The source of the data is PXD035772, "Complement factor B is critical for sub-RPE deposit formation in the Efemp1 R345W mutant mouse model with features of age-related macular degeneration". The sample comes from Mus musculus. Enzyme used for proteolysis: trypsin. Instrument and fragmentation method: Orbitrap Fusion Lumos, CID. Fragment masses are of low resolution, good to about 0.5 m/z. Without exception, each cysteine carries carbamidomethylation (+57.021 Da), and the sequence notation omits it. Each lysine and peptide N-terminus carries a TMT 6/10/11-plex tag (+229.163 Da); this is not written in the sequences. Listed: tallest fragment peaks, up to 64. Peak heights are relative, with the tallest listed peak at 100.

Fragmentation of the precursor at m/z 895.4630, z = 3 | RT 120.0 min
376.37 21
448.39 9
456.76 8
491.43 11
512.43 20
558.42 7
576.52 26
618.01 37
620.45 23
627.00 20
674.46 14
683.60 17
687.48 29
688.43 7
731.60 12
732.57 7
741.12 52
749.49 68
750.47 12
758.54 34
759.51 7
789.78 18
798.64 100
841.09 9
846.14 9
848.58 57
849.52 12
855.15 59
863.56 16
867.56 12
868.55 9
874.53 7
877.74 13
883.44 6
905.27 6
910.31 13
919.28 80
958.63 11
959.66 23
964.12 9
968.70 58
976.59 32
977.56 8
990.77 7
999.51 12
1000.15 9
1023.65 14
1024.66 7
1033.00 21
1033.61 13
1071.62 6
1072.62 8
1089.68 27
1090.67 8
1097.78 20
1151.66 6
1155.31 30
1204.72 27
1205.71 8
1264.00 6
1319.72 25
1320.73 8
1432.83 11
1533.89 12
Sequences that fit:
1. SLQEAHQQTLDDLQVEEDK (99%)
Modified residues: only the fixed ones | Chemical formula: C108[13C]8H188N28[15N]2O42 | Calculated mass: 2683.3706 Da | Precursor error: -1.3 ppm | Cleavages seen: 16 of 18 | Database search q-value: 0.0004 | Neutral mass: 2683.367 Da | Order not fixed by the main ion series: S1-Q3
Peaks accounted for:
376.37 21 y1
448.39 9 b6^2
456.76 8 unknown
491.43 11 y2
512.43 20 b7^2
558.42 7 b3
576.52 26 b8^2
618.01 37 b9-H2O^2
620.45 23 y3
627.00 20 b9^2
674.46 14 b10-H2O^2
683.60 17 b10^2
687.48 29 b4
688.43 7 b4+i
731.60 12 unknown
732.57 7 unknown
741.12 52 b11^2
749.49 68 y4
750.47 12 y4+i
758.54 34 b5
759.51 7 b5+i
789.78 18 unknown
798.64 100 b12^2
841.09 9 unknown
846.14 9 b13-H2O^2
848.58 57 y5
849.52 12 y5+i
855.15 59 b13^2
863.56 16 unknown
867.56 12 a6
868.55 9 unknown
874.53 7 unknown
877.74 13 unknown
883.44 6 unknown
905.27 6 unknown
910.31 13 unknown
919.28 80 b14^2
958.63 11 y6-H2O
959.66 23 b15-H2O^2 or y6-NH3
964.12 9 y14^2
968.70 58 b15^2
976.59 32 y6
977.56 8 y6+i
990.77 7 y15-H2O^2
999.51 12 y15^2
1000.15 9 unknown
1023.65 14 b7
1024.66 7 b7+i
1033.00 21 b16^2
1033.61 13 unknown
1071.62 6 y7-H2O
1072.62 8 y7-NH3
1089.68 27 y7
1090.67 8 y7+i
1097.78 20 b17^2
1151.66 6 b8
1155.31 30 b18^2
1204.72 27 y8
1205.71 8 y8+i
1264.00 6 unknown
1319.72 25 y9
1320.73 8 y9+i
1432.83 11 y10
1533.89 12 y11